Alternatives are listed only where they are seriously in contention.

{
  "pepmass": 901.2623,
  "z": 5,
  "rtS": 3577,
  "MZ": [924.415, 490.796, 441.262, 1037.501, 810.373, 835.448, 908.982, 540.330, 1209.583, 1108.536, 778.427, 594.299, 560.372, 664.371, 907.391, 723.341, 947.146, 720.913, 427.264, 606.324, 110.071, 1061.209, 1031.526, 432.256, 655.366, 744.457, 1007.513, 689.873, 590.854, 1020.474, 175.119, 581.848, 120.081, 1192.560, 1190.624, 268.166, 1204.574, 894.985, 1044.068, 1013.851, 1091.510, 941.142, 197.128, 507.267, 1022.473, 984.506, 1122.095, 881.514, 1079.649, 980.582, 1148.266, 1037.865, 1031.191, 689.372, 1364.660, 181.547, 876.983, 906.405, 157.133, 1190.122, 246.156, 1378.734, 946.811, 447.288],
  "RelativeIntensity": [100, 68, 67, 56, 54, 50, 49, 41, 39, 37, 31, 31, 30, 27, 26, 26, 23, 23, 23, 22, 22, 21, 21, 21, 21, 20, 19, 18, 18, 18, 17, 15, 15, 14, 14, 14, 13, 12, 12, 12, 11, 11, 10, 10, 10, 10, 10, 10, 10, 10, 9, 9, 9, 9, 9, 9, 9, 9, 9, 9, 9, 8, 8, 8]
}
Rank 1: [TMTpro]-AALPSHVVTM[Oxidation]LDNFPTNLHPM[Oxidation]SQLSAAITALNSESNFAR
Probability: 99%
Not ruled out: -
Modifications: a TMTpro tag on the N-terminus, oxidation on M10 and oxidation on M21 | Molecular formula: C190[13C]7H314N52[15N]2O62S2 | Calculated mass: 4501.2695 Da | Matched intensity: 78% | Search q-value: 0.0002 | Source protein: Citrate synthase, mitochondrial (Cs, Q9CZU6) | Position in protein: 145-183
Labelled peaks:
| m/z | ion |
|---|---|
| 110.071 | imm H |
| 120.081 | imm F |
| 175.119 | y1 |
| 246.156 | y2 |
| 432.256 | b6-H2O(2+) |
| 441.262 | b6(2+) |
| 447.288 | b2 |
| 490.796 | b7(2+) |
| 507.267 | y4 |
| 540.330 | b8(2+) |
| 560.372 | b3 |
| 581.848 | b9-H2O(2+) |
| 590.854 | b9(2+) |
| 594.299 | y5 |
| 655.366 | b10-H2O(2+) |
| 664.371 | b10(2+) |
| 720.913 | b11(2+) |
| 723.341 | y6 |
| 744.457 | b5 |
| 778.427 | b12(2+) |
| 810.373 | y7 |
| 835.448 | b13(2+) |
| 881.514 | b6 |
| 906.405 | y8-H2O |
| 907.391 | y8-NH3 |
| 908.982 | b14(2+) |
| 924.415 | y8 |
| 946.811 | b23(3+) |
| 947.146 | b23(3+) M+1 |
| 980.582 | b7 |
| 984.506 | b24(3+) |
| 1020.474 | y9-NH3 |
| 1037.501 | y9 |
| 1079.649 | b8 |
| 1091.510 | y10-NH3 |
| 1108.536 | y10 |
| 1190.122 | b19(2+) |
| 1190.624 | b19(2+) M+1 |
| 1192.560 | y11-NH3 |
| 1209.583 | y11 |

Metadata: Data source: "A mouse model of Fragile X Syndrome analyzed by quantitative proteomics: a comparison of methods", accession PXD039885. Organism: Mus musculus. Experimental condition: material: cerebellum; tmt mix: wild type and Fmr1 knockout. The protease used was trypsin. The peptide ions were fragmented by HCD; the mass spectrometer was Orbitrap Eclipse.